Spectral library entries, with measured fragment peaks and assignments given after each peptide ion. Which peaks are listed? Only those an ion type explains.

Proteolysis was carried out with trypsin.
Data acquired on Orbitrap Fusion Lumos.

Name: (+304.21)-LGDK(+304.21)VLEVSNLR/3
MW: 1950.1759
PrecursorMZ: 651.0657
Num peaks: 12
175.118 592 y1
305.214 544 cleaved tag
418.298 622 b1
511.827 425 b4^2
561.361 893 b5^2
588.345 988 y5
590.346 880 b3
681.425 999 y9^2
717.388 420 y6
731.960 487 b8^2
767.448 893 y11^2
830.471 628 y7
ID confidence: secure

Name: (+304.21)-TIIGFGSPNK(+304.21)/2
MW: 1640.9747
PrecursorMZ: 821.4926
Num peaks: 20
305.213 387 cleaved tag
406.261 615 b1
451.318 368 y1
491.349 136 a2
501.333 129 b2-H2O
519.345 637 b2
632.428 551 b3
662.414 999 y3
689.450 279 b4
749.446 232 y4
806.467 524 y5
812.490 196 p-H2O^2
836.519 261 b5
893.541 181 b6
952.578 118 a7
953.535 191 y6
980.571 411 b7
1010.555 629 y7
1123.639 307 y8
1236.722 135 y9
ID confidence: secure

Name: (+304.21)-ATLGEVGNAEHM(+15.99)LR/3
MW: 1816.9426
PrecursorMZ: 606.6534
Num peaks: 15
305.215 294 cleaved tag
376.254 220 b1
477.298 432 b2
508.299 234 y4-CH4SO
521.757 111 y9^2
572.298 190 y4
590.383 360 b3
637.341 180 y5-CH4SO
647.402 573 b4
708.381 272 y6-CH4SO
748.451 157 a5
776.446 999 b5
822.422 174 b13^2
879.439 523 y8-CH4SO
943.447 284 y8
ID confidence: secure